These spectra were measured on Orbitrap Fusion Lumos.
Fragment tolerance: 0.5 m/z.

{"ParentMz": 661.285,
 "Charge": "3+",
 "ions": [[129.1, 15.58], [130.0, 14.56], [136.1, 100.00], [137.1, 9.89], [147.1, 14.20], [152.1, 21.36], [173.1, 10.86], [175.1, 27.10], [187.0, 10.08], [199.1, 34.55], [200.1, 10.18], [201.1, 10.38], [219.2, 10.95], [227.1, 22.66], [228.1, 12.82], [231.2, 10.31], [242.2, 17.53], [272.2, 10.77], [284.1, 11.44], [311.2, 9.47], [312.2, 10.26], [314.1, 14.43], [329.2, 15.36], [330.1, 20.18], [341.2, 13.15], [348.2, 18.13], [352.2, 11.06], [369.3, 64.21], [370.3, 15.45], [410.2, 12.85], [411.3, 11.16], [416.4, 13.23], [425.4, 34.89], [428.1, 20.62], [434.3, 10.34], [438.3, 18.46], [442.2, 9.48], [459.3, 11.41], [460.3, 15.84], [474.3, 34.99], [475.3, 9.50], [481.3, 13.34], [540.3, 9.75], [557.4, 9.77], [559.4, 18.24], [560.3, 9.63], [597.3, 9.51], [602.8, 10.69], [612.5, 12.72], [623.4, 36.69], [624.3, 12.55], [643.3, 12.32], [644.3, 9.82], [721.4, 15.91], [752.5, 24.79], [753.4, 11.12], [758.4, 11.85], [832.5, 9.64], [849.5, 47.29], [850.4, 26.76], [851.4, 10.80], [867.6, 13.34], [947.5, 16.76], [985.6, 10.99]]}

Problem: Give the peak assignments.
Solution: 175.1 y1, 201.1 b2-H2O, 219.2 b2, 272.2 y2, 369.3 y3, 370.3 y3 isotope, 425.4 y8-H3PO4++, 438.3 y4-H3PO4, 442.2 b4-H2O, 460.3 b4, 474.3 y8++, 540.3 y10-H3PO4++, 559.4 b5, 623.4 y6-H3PO4, 624.3 y6-H3PO4 isotope, 721.4 y6, 752.5 y7-H3PO4, 753.4 y7-H3PO4 isotope, 758.4 b14-H3PO4++, 849.5 y8-H3PO4, 850.4 y7, 851.4 y7 isotope, 947.5 y8

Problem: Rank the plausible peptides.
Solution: MSLQVMDTEPEGQS(ph)PPR (prob. 99%)